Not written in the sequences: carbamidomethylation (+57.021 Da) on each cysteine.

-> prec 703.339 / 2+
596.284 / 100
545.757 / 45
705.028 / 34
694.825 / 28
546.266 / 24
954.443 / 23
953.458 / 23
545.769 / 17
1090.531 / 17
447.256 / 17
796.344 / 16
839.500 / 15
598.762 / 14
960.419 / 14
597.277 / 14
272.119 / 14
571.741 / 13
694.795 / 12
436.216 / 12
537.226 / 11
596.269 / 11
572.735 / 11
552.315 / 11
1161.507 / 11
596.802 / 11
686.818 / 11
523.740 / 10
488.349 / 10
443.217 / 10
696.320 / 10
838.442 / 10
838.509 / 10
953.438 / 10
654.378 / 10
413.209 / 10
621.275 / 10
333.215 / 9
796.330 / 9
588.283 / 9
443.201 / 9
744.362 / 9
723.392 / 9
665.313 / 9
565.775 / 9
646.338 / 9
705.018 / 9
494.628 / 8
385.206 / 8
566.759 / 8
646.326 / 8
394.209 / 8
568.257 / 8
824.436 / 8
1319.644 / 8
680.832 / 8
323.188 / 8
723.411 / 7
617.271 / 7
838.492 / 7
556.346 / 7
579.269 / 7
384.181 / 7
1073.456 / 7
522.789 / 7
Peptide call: DVTHDDLYNSVK
Confidence: 99%
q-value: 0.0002; Species: Candidatus Lokiarchaeum; Measured neutral mass: 1404.663 Da; Residues whose order the peaks leave open: D1-V2, S10-K12
Peak annotations:
ion	m/z
y3	333.215
y4	447.256
b9²⁺	537.226
y9²⁺	545.757
b10-H2O²⁺	571.741
y10²⁺	596.284
b11-H2O²⁺	621.275
prec-NH3²⁺	694.825
y6	723.411
b7	796.344
y7	838.442
y8	953.458
b9	1073.456
y9	1090.531

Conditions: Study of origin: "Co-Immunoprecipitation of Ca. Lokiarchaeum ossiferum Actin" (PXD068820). Sample from Candidatus Lokiarchaeum ossiferum. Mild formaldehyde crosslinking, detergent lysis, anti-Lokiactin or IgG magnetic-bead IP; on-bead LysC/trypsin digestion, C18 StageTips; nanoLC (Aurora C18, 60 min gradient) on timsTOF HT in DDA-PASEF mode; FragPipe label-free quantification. Proteolysis was carried out with trypsin. The measurements were made on timsTOF HT.